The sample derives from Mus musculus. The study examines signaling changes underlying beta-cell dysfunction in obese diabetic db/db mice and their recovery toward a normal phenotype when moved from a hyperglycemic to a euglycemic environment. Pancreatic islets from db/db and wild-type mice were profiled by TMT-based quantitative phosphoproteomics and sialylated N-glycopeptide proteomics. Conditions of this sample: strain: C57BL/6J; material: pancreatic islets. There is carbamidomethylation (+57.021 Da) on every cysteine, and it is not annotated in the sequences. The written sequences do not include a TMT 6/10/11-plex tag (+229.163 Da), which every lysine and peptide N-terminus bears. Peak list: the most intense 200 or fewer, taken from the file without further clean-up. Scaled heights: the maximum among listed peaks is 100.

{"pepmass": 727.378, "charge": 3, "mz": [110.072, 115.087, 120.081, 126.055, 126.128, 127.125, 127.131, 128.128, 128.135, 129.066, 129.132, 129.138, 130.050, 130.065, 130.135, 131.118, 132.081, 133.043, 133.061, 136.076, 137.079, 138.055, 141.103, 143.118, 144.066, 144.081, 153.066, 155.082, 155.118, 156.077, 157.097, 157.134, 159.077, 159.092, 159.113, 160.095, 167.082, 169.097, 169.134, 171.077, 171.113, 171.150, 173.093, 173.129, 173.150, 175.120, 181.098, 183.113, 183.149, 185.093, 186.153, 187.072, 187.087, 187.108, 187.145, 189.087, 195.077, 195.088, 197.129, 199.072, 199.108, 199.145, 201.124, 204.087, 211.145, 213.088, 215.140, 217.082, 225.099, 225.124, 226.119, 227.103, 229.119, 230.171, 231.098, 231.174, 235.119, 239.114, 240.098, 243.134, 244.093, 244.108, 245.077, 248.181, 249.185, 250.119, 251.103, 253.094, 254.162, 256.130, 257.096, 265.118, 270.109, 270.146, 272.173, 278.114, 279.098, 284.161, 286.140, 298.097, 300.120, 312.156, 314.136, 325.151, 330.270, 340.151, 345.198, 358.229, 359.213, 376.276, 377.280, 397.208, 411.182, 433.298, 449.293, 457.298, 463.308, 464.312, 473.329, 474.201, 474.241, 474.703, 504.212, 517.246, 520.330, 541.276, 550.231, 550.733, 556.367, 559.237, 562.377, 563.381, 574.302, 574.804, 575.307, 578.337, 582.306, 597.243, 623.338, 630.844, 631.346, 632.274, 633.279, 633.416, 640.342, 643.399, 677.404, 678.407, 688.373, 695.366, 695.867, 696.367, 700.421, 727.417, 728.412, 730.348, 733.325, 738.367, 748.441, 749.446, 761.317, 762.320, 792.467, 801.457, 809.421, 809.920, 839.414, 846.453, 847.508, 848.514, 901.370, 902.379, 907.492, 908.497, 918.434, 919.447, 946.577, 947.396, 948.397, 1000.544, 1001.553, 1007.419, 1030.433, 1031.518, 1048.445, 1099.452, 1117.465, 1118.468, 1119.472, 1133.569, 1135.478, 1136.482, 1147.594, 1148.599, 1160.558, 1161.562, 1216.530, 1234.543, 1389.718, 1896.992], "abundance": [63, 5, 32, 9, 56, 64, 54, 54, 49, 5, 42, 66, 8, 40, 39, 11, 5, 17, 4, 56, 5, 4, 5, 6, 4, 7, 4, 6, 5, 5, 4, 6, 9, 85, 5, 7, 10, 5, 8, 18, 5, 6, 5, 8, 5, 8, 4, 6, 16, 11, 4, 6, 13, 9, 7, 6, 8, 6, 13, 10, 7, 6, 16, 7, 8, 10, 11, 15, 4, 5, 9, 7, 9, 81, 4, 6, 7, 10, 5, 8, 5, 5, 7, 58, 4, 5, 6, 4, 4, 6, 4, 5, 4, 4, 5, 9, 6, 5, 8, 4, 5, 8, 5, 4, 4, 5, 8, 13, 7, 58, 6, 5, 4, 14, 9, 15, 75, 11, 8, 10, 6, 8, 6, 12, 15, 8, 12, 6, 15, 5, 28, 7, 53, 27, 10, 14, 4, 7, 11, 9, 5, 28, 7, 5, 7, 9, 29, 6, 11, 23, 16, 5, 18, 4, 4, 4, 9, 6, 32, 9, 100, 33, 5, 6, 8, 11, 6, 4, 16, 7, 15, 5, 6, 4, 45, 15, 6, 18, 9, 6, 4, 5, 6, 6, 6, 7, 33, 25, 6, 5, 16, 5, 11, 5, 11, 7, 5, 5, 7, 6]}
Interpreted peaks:
ion	m/z
y1	376.276
y2	463.308
y3	562.377
y4	677.404
y5	748.441
y6	847.508
y7	946.577
b1	345.198
b3	517.246
b4	632.274
b5	761.317
b6	947.396
b7	1048.445
b8	1135.478
b9	1234.543
b7-18	1030.433
b8-18	1117.465
b9-18	1216.530
a5	733.325
internal VAN[+0.9840]	286.140
internal WTSV	474.241
internal EWTS	504.212
imm(W)	159.092
tag ion	230.171
tag reporter	126.128
tag reporter	127.125
tag reporter	127.131
tag reporter	128.128
tag reporter	128.135
tag reporter	129.132
tag reporter	129.138
tag reporter	130.135
imm(W) isotope	160.095
tag ion isotope	231.174
y1 isotope	377.280
y2 isotope	464.312
y3 isotope	563.381
b4 isotope	633.279
y4 isotope	678.407
y5 isotope	749.446
b5 isotope	762.320
y6 isotope	848.514
b6 isotope	948.397
b8-18 isotope	1118.468
b8-18 2nd isotope	1119.472
b8 isotope	1136.482
Candidates, best first:
* DGDDEWTSVVVAN[+0.9840]VSK (0.99)
PTMs: deamidation on N13
Molecular formula: C89[13C]8H152N20[15N]2O34
Monoisotopic mass: 2179.1050 Da
Explained intensity: 46%
Bond coverage: 14 of 15
Protein's organism: Mus musculus
Precursor neutral mass: 2179.112 Da